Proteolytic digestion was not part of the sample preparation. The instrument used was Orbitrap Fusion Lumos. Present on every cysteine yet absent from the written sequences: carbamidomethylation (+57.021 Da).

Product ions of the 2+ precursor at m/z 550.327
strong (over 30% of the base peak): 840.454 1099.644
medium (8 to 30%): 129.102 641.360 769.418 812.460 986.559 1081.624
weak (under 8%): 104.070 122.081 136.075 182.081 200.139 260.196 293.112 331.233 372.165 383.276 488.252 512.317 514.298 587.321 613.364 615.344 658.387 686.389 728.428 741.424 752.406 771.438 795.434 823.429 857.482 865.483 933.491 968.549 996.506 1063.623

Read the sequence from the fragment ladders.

Precursor m/z 550.327 at 2+ works out to 1098.639 Da neutral mass.

For the b series, read from the N-terminus and start from a proton (1.007):
b 383.276: +382.269 = an unassigned stretch
b 512.317: +129.041 = E
b 641.360: +129.043 = E
b 769.418: +128.058 = Q
b 840.454: +71.036 = A
b 968.549: +128.095 = K
The last b ion falls 113.09 short of MH+ minus water, which corresponds to L/I

Sequence with mass gaps: [382.269 Da]EEQAKL. L = Leu or Ile.

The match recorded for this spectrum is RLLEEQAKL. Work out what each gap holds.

Gap 382.269 -> RLL (382.269)
Its calculated mass is 1098.640 Da, and the precursor gives 1098.639.

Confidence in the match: high, 99%
Fragment assignments: y2 (260.196), y3 (331.233), b3 (383.276), b4 (512.317), b5 (641.360), b6 (769.418), b7 (840.454), b8 (968.549), b7-NH3 (823.429), a5 (613.364), a6 (741.424), a7 (812.460), precursor (1099.644)
Looks chimeric with: YAHLTPREL, 2+, precursor 550.30. Ions: b3 (372.165), y4 (514.298), y5 (615.344), y6 (728.428), y7 (865.483)